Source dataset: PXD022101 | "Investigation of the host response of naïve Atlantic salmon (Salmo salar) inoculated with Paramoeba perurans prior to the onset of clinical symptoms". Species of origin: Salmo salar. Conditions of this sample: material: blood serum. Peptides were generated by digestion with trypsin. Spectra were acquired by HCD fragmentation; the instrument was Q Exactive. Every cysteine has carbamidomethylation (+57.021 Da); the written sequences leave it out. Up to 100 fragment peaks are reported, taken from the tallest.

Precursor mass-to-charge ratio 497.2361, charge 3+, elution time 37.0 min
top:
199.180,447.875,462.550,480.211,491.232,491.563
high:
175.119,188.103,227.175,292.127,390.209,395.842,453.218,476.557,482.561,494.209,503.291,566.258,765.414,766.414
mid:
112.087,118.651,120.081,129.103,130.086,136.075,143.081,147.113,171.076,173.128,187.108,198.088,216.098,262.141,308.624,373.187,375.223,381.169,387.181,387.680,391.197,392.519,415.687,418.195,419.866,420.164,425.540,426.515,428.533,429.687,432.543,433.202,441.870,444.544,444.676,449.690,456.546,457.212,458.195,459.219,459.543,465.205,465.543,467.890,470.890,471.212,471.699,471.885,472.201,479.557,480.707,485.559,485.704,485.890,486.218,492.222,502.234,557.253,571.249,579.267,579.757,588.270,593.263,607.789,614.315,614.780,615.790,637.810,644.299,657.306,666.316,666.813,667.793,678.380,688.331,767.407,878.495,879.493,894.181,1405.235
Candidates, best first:
  NTVATYLGEIQSR with a calcium ion in place of two protons (+37.947 Da) (unlocalised), 75%
Neutral mass: 1488.686 Da
Ion assignments:
175.119,y1 +R
390.209,y3 +QS
503.291,y4 +I
502.234,y8^2+
588.270,y10^2+ +AT
392.519,y10^3+
637.810,y11^2+ +V
425.540,y11^3+
688.331,y12^2+ +T
459.219,y12^3+
216.098,b2 +NT
373.187,y3-NH3
579.267,y10-H2O^2+
579.757,y10-NH3^2+
198.088,b2-H2O
188.103,a2
491.232,precursor-H2O^3+
491.563,precursor-NH3^3+
112.087,immonium R-NH3
136.075,immonium Y